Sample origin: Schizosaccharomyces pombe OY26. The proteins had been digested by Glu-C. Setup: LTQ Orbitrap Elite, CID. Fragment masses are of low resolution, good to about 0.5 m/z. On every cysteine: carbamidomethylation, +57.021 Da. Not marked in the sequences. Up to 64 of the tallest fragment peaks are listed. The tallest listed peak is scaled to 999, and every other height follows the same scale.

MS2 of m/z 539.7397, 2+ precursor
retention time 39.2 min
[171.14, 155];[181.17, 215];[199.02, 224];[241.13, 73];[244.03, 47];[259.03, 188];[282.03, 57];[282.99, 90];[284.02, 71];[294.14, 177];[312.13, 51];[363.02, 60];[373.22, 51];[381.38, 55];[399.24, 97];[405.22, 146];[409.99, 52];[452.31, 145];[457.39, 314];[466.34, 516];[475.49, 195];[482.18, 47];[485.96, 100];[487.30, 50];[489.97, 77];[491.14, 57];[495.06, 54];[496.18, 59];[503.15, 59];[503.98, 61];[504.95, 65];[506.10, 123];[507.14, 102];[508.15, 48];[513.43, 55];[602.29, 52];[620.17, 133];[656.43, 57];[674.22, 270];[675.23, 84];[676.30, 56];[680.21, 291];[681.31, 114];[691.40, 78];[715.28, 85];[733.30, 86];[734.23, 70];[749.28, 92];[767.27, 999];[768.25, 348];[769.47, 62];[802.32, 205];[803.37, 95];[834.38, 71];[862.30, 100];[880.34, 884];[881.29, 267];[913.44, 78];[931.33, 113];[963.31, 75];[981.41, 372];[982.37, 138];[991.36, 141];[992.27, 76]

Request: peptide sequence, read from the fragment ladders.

Precursor (2+) at m/z 539.7397: neutral mass 1077.465 Da.

The y series is read from the C-terminus and starts from water plus a proton (19.018):
y? 405.22: +386.20 = a gap of unknown composition
y? 680.21: +274.99 = a gap that fits C(+57.02) + D, or F + K/Q, or K/Q + M(+15.99) (order open)
y? 767.27: +87.06 = S
y? 880.34: +113.07 = L/I
y? 981.41: +101.07 = T
From the last y ion up to MH+: 97.06 = P

b-ion series, N-terminus onward, starting at 1.007 (a proton):
b2 199.02: +198.01 = a gap that fits P + T, or V + V (order open)
b3 312.13: +113.11 = L/I
b4 399.24: +87.11 = S
b6 674.22: +274.98 = a gap that fits C(+57.02) + D, or F + K/Q, or K/Q + M(+15.99) (order open)
b7 802.32: +128.10 = K/Q
b8 931.33: +129.01 = E
Mass difference, last b ion to MH+ minus H2O: 129.13 = E

Result: PTLS(274.98 Da)(K/Q)EE, incomplete where a mass is shown. Leu and Ile weigh the same, so both are written L.

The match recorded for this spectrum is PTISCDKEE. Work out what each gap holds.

274.98 Da is C(cam)D, whose residues add up to 275.058.
The peptide's calculated mass is 1077.465 Da.

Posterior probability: 0.99
Peak assignments: {"171.14": "a2", "181.17": "b2-H2O", "199.02": "b2", "259.03": "y2-H2O", "294.14": "b3-H2O", "312.13": "b3", "399.24": "b4", "405.22": "y3", "466.34": "b8(2+)", "503.15": "y4-NH3", "674.22": "b6", "675.23": "b6+i", "680.21": "y5", "681.31": "y5+i", "749.28": "y6-H2O", "767.27": "y6", "768.25": "y6+i", "802.32": "b7", "803.37": "b7+i", "862.30": "y7-H2O", "880.34": "y7", "881.29": "y7+i", "913.44": "b8-H2O", "931.33": "b8", "963.31": "y8-H2O", "981.41": "y8", "982.37": "y8+i"}